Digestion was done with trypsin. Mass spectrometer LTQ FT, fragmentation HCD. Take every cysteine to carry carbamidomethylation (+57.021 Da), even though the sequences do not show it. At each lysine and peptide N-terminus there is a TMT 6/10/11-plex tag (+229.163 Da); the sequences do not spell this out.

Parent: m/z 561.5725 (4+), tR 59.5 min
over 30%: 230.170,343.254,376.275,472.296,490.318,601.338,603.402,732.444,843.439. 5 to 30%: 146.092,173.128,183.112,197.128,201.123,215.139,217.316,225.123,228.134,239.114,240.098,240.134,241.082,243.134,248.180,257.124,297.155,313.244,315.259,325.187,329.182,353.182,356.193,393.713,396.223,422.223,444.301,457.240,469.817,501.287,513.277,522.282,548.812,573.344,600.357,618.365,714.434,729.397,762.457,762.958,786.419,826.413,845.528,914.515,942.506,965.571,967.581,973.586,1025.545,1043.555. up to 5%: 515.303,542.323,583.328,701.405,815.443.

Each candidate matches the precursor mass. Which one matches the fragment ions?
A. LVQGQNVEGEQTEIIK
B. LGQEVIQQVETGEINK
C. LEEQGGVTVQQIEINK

C - LEEQGGVTVQQIEINK. The number of matched b and y ions is 2 for A, 5 for B and 14 for C.

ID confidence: 0.99
Ion assignments: y1 376.275, y2 490.318, y3 603.402, y4 732.444, y5 845.528, y6 973.586, b1 343.254, b2 472.296, b3 601.338, b4 729.397, b5 786.419, b6 843.439, b7 942.506, b8 1043.555, y4-H2O 714.434, y7-H2O++ 542.323, b3-H2O 583.328, b6-NH3 826.413, b8-H2O 1025.545, a1 315.259, a2 444.301, a3 573.344, a4 701.405, a6 815.443, a7 914.515, internal-VT-CO 173.128, internal-VT-H2O 183.112, internal-VT 201.123, internal-IE-CO 215.139, internal-IE-H2O 225.123, internal-VQ 228.134, internal-IE 243.134, internal-QQ 257.124, internal-TVQ 329.182, internal-VQQ 356.193, internal-TVQQ 457.240, whole tag 230.170